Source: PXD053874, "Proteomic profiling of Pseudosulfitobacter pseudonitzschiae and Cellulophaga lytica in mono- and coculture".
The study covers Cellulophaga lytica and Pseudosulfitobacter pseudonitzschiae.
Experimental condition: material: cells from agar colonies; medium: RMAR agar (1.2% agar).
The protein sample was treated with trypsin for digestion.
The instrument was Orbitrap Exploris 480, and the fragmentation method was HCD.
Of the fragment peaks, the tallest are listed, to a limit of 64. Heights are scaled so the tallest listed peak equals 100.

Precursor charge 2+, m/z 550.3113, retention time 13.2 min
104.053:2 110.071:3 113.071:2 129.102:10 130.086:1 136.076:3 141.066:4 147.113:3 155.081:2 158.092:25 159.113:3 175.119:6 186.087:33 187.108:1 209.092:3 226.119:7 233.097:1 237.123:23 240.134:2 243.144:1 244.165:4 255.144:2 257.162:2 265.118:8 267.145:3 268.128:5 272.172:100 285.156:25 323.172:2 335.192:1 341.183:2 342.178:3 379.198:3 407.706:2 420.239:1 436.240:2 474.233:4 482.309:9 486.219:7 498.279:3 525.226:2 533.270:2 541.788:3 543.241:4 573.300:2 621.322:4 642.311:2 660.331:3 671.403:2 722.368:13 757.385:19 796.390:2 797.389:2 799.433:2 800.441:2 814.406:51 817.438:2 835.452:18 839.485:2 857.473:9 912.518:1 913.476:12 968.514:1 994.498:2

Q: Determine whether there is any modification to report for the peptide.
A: None.

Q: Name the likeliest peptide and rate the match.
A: NKGESLLNPK (confidence 0.99)

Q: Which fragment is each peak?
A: 147.113 y1; 244.165 y2; 671.403 y6; 800.441 y7; 857.473 y8; 243.144 b2; 129.102 y1-H2O; 130.086 y1-NH3; 341.183 y3-NH3; 420.239 y8-H2O++; 226.119 b2-NH3; 272.172 a3; 541.788 precursor-NH3++
Probably co-isolated: NAVGPSVSDPR/2 at m/z 549.78, with 175.119 y1; 186.087 b2; 285.156 b3; 342.178 b4; 573.300 y5; 660.331 y6; 757.385 y7; 814.406 y8; 913.476 y9